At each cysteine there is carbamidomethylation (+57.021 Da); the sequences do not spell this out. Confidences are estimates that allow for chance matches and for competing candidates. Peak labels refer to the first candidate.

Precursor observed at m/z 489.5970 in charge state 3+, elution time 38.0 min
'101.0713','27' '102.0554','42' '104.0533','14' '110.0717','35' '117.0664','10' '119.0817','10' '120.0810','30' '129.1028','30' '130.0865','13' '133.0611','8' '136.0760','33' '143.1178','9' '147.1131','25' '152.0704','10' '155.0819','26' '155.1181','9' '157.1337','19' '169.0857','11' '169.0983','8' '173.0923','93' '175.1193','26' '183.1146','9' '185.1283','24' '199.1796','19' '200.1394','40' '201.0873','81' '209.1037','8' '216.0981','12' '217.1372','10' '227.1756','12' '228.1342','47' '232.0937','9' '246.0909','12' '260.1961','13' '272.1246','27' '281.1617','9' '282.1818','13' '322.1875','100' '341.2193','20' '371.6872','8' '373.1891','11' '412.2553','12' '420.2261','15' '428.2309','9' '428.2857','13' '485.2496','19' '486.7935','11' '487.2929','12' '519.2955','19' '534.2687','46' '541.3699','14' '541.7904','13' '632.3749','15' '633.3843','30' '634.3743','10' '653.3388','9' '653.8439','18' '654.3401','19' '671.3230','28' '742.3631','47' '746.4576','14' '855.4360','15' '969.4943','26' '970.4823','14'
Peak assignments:
- y1 +R, 175.1193
- y2 +F, 322.1875
- y4 +PD, 534.2687
- y5 +H, 671.3230
- y6 +A, 742.3631
- y6 2+, 371.6872
- y7 2+ +I, 428.2309
- y8 +N, 969.4943
- y8 2+, 485.2496
- y9 2+ +I, 541.7904
- b2 +AE, 201.0873
- b3 +A, 272.1246
- a2, 173.0923
- int AL-CO, 157.1337
- int AL, 185.1283
- int LI-CO, 199.1796
- int IN-CO, 200.1394
- int AH, 209.1037
- int LI, 227.1756
- int IN, 228.1342
- int LIN, 341.2193
- int ALIN, 412.2553
- imm(E), 102.0554
- imm(H), 110.0717
- imm(F), 120.0810
Putative IDs:
#1 AEALINIAHPDFR	firm
PTMs: none
Molecular formula: C66H103N19O19
Bonds covered: 10 of 12
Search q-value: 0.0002
Protein match: Butyryl-CoA:acetate CoA-transferase (ANACAC_01149, B0MC58)
Measured neutral mass: 1465.769 Da

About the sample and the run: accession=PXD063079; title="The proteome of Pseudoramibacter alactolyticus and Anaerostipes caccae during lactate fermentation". Species listed for the study: Anaerostipes caccae and Pseudoramibacter alactolyticus. Experimental condition: material: cells; time: mid-exponential phase. The proteins were cleaved with trypsin. Instrument used: Q Exactive. Fragmentation used: HCD.